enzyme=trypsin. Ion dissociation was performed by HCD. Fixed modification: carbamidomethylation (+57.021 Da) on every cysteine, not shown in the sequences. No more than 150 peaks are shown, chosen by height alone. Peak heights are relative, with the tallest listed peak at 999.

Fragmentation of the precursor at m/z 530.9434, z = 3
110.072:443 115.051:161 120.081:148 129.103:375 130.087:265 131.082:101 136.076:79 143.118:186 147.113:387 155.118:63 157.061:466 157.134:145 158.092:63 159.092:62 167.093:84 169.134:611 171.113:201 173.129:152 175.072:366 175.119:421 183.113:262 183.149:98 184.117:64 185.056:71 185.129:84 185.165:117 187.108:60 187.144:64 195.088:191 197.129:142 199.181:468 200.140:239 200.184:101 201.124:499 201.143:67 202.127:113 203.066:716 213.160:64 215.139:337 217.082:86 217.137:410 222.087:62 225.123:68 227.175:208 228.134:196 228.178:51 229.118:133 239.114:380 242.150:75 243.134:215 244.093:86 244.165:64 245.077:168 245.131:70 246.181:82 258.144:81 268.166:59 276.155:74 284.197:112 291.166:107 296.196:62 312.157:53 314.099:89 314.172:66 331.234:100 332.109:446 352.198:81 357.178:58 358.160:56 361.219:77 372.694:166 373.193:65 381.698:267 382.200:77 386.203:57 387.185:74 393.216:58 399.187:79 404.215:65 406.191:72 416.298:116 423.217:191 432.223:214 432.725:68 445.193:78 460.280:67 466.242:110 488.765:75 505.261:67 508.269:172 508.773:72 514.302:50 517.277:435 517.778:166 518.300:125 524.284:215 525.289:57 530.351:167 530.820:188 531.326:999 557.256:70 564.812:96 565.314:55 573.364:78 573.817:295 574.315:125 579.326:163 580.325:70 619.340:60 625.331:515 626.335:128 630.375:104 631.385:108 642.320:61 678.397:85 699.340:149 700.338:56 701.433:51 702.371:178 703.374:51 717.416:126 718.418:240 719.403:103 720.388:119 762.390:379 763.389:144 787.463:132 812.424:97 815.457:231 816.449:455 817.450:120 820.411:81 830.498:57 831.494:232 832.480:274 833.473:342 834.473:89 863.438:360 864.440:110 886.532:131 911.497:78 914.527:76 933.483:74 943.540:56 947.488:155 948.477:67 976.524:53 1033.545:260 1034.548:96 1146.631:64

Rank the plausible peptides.
SDELLGLTHTYSVR 99%

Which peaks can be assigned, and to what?
110.07 → imm. H
136.08 → imm. Y
158.09 → y1-NH3
175.07 → a2
175.12 → y1
185.06 → b2-H2O
203.07 → b2
284.20 → int. LLG
314.10 → b3-H2O
332.11 → b3
352.20 → int. LTH
358.16 → int. DEL
361.22 → y3
372.69 → y6-H2O++
373.19 → y6-H2O++ M+1
381.70 → y6++
382.20 → y6++ M+1
423.22 → y7-H2O++
432.22 → y7++
432.73 → y7++ M+1
445.19 → b4
488.77 → y8++
508.27 → y9-H2O++
508.77 → y9-H2O++ M+1
517.28 → y9++
517.78 → y9++ M+1
524.28 → y4
525.29 → y4 M+1
564.81 → y10-H2O++
565.31 → y10-H2O++ M+1
573.82 → y10++
574.32 → y10++ M+1
625.33 → y5
626.34 → y5 M+1
762.39 → y6
763.39 → y6 M+1
863.44 → y7
864.44 → y7 M+1
948.48 → b9-H2O
976.52 → y8
1033.55 → y9
1034.55 → y9 M+1
1146.63 → y10
Probably co-isolated: LMDQLEALK [z=2] - y1 147.11, b2 245.13, y3 331.23, y4 460.28, y5 573.36, y7 816.45, y8 947.49